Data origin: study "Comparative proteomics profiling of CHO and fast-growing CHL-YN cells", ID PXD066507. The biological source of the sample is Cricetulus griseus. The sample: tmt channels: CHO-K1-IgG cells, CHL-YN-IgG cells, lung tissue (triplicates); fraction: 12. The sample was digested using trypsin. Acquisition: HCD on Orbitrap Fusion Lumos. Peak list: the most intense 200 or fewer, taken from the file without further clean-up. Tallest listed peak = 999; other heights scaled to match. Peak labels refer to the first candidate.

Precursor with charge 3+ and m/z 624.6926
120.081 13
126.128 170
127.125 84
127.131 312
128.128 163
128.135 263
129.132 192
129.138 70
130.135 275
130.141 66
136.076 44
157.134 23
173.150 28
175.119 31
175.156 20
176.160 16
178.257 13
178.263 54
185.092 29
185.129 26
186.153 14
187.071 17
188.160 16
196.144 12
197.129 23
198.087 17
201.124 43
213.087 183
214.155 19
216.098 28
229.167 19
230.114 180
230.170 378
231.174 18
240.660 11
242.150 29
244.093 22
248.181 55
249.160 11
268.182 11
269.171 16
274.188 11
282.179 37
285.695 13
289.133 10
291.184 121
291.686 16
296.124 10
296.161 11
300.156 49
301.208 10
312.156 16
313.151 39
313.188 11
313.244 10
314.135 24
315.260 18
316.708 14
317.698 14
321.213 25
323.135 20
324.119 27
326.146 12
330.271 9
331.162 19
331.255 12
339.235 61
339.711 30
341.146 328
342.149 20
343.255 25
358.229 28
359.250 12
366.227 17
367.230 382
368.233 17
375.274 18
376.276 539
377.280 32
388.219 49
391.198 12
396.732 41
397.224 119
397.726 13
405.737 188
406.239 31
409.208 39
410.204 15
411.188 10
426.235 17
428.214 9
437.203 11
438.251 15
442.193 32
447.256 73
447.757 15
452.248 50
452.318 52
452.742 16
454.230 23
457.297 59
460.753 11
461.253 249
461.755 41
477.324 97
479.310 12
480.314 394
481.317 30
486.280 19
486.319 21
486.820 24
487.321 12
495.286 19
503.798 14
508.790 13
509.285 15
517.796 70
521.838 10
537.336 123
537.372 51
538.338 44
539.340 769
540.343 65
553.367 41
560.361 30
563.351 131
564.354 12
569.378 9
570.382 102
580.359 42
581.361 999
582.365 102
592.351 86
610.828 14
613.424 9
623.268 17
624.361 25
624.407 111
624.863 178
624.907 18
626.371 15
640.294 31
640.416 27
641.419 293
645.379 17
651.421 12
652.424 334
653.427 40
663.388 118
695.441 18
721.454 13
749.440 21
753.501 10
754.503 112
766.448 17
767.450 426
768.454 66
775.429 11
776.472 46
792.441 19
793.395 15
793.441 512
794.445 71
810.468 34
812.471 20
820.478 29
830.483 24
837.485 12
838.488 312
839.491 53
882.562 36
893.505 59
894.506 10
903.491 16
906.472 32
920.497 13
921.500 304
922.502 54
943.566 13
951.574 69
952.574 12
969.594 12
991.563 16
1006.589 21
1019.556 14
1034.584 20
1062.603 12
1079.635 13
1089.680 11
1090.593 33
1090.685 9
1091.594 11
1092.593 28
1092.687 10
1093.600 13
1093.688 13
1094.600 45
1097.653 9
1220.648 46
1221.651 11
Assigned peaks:
126.128 reporter ion
127.125 reporter ion
127.131 reporter ion
128.128 reporter ion
128.135 reporter ion
129.132 reporter ion
129.138 reporter ion
130.135 reporter ion
130.141 reporter ion
136.076 immonium Y
157.134 internal LA-28
185.092 internal PD-28
185.129 internal LA
187.071 internal AD
213.087 internal PD
214.155 internal QL-28
216.098 internal DQ-28
230.170 tag ion
231.174 tag ion iso1
240.660 b2^2
242.150 internal QL
244.093 internal DQ
282.179 b3-18^2
291.184 b3^2
291.686 b3^2 iso1
296.124 internal TPD-18
300.156 internal LAD
313.188 internal QLA
314.135 internal TPD
339.235 a1
339.711 b4^2
341.146 internal PDQ
342.149 internal PDQ iso1
359.250 y1-17
367.230 b1
368.233 b1 iso1
376.276 y1
377.280 y1 iso1
388.219 b5-18^2
397.224 b5^2
397.726 b5^2 iso1
428.214 internal DQLA
442.193 internal TPDQ
452.248 b6-18^2
452.318 a2
452.742 b6-17^2
454.230 internal PDQL
461.253 b6^2
461.755 b6^2 iso1
480.314 b2
481.317 b2 iso1
508.790 b7-18^2
509.285 b7-17^2
517.796 b7^2
539.340 y2
540.343 y2 iso1
553.367 a3
563.351 b3-18
564.354 b3-18 iso1
581.361 b3
582.365 b3 iso1
610.828 b9^2
640.294 internal PDQLAD
652.424 y3
653.427 y3 iso1
749.440 y4-18
767.450 y4
768.454 y4 iso1
775.429 b5-18
793.441 b5
794.445 b5 iso1
820.478 y5-18
838.488 y5
839.491 y5 iso1
893.505 a6
894.506 a6 iso1
903.491 b6-18
921.500 b6
922.502 b6 iso1
951.574 y6
952.574 y6 iso1
1006.589 a7
1034.584 b7
1062.603 y7-17
1079.635 y7
1220.648 b9
1221.651 b9 iso1
First choice: (tmt)-HITPDQLADLYK(tmt) (confidence 99%)
Chemical formula: C80[13C]8H140N18[15N]2O24
Calculated monoisotopic mass: 1871.0558 Da
Precursor error: +0.1 ppm
Bonds covered: 11 of 11
Measured neutral mass: 1871.056 Da